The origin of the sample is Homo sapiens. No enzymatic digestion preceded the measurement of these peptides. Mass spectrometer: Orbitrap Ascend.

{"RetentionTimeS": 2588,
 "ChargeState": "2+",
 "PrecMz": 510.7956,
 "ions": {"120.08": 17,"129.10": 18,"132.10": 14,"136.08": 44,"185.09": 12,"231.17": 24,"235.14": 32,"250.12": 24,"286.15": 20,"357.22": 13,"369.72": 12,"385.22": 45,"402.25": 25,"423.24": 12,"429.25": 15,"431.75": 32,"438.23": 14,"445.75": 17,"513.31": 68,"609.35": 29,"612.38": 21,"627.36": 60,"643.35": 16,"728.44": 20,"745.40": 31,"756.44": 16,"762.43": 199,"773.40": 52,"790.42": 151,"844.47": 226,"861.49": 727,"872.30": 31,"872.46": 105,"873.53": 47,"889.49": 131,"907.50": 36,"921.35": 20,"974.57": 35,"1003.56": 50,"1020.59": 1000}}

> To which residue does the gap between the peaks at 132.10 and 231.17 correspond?
The two peaks differ by 99.07; this matches valine (V), residue mass 99.07.

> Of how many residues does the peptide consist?
8 amino acid residues.

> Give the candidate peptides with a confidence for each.
1. REVKNYVL: high

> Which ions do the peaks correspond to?
1020.59 -> p+, 861.49 -> a7+, 762.43 -> a6+, 790.42 -> b6+, 889.49 -> b7+, 872.46 -> b7-NH3+, 513.31 -> b4+, 627.36 -> b5+, 773.40 -> b6-NH3+, 385.22 -> b3+, 136.08 -> imm Y, 609.35 -> b5-H2O+, 231.17 -> y2+, 286.15 -> b2+, 132.10 -> y1+, 357.22 -> a3+

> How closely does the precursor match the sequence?
+0.3 ppm, based on a calculated m/z of 510.7955.

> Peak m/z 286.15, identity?
mz=286.15; ion=b2+; description=the first 2 residues (RE), charge 1+